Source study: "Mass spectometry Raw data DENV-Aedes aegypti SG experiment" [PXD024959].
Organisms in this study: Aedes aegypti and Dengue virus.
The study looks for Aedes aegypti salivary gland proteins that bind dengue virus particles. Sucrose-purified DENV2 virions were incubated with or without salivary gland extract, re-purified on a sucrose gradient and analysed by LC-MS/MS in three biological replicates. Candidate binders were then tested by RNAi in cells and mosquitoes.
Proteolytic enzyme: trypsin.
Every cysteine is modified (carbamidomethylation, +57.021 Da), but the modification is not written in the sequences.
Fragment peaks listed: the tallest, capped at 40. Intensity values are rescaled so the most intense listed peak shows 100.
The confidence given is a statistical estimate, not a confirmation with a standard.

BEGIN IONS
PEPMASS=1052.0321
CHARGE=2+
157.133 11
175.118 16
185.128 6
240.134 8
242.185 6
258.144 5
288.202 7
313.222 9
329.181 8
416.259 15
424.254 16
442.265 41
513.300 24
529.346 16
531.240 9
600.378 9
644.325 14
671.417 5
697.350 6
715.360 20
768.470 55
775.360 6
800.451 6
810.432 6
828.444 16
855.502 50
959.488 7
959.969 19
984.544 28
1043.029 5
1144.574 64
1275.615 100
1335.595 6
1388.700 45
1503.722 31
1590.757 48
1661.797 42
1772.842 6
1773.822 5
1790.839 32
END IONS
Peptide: ALKEASDIMCESPAALQLR
How sure: almost certain
Formula: C88H151N25O30S2; Monoisotopic mass: 2102.0500 Da; Intensity explained: 96%; Cleavages seen: 17 of 18
Marked peaks:
| m/z | ion |
|---|---|
| 175.12 | y(1) +R |
| 288.20 | y(2) +L |
| 416.26 | y(3) +Q |
| 529.35 | y(4) +L |
| 600.38 | y(5) +A |
| 671.42 | y(6) +A |
| 768.47 | y(7) +P |
| 855.50 | y(8) +S |
| 984.54 | y(9) +E |
| 1144.57 | y(10) +C |
| 1275.62 | y(11) +M |
| 1388.70 | y(12) +I |
| 1503.72 | y(13) +D |
| 1590.76 | y(14) +S |
| 1661.80 | y(15) +A |
| 1790.84 | y(16) +E |
| 959.97 | y(17)²⁺ +K |
| 185.13 | b(2) +AL |
| 313.22 | b(3) +K |
| 442.27 | b(4) +E |
| 513.30 | b(5) +A |
| 715.36 | b(7) +SD |
| 828.44 | b(8) +I |
| 959.49 | b(9) +M |
| 1335.60 | b(12) +CES |
| 1773.82 | y(16)-NH3 |
| 424.25 | b(4)-H2O |
| 697.35 | b(7)-H2O |
| 810.43 | b(8)-H2O |
| 157.13 | a(2) |
| 800.45 | a(8) |
| 1043.03 | precursor-H2O²⁺ |
| 240.13 | int(PAA) |
| 242.19 | int(LK) |
| 258.14 | int(KE) |
| 329.18 | int(KEA) |